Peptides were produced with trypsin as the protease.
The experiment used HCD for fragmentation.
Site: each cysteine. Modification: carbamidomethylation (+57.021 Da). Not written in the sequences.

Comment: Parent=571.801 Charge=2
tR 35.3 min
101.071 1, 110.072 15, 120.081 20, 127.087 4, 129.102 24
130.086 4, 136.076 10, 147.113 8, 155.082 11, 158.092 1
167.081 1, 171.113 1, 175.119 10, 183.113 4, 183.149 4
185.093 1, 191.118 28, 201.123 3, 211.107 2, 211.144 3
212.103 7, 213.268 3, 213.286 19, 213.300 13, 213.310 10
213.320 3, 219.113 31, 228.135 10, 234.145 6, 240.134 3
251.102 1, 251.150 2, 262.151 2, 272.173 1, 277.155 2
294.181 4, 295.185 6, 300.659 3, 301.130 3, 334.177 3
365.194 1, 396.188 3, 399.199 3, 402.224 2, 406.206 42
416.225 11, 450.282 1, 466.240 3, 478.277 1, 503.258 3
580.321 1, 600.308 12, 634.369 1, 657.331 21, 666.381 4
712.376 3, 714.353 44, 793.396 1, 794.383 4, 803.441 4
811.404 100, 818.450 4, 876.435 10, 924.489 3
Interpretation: AFIPGGPSPGSR (confidence 0.99)
PTMs: none
Formula: C51H79N15O15
Calculated monoisotopic mass: 1141.5880 Da
Share of listed intensity explained: 65%
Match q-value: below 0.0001
Taxon: Homo sapiens
Residues whose order the peaks leave open: A1-F2, P9-G10
Marked peaks:
imm. F: 120.081
internal PG-28: 127.087
internal PG: 155.082
y1-17: 158.092
internal PS-18: 167.081
y1: 175.119
internal IP-28: 183.149
internal PS: 185.093
a2: 191.118
internal IP: 211.144
internal PGG: 212.103
b2: 219.113
y2: 262.151
y6(2+): 300.659
internal PGGPS: 396.188
y4-17: 399.199
y9(2+): 406.206
y4: 416.225
y5: 503.258
y6: 600.308
y7: 657.331
y8: 714.353
y9-18: 793.396
y9-17: 794.383
y9: 811.404
y10: 924.489